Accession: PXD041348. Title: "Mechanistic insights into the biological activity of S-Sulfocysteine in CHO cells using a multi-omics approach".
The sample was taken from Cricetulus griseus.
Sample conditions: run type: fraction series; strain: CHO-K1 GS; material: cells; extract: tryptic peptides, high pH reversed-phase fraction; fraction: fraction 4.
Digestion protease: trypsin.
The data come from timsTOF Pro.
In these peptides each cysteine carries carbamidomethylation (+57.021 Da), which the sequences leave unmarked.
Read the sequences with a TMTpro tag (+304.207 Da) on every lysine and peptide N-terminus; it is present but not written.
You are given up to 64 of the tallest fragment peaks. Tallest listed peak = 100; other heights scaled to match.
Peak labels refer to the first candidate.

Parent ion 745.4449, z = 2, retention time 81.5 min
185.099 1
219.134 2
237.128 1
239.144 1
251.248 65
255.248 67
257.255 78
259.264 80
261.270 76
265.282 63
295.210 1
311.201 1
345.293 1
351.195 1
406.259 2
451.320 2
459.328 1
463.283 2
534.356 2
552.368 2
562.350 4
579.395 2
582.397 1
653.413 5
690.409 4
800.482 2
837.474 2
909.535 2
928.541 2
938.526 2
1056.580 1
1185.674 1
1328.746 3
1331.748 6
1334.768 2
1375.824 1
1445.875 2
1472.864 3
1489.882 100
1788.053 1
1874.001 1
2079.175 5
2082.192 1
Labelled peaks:
1489.882: prec
653.413: y3
690.409: b4
562.350: b3
451.320: y1
928.541: y5
837.474: b5
938.526: b6
800.482: y4
406.259: b1
534.356: a3
552.368: y2
463.283: b2
Call: TGVQFTTK
Confidence: 90%
Other possibilities: -
PTMs: only the fixed ones | Elemental formula: C55[13C]14H114N12[15N]4O19 | Monoisotopic mass: 1488.8797 Da | Precursor error: -3.0 ppm | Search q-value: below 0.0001 | Residues whose order the peaks leave open: none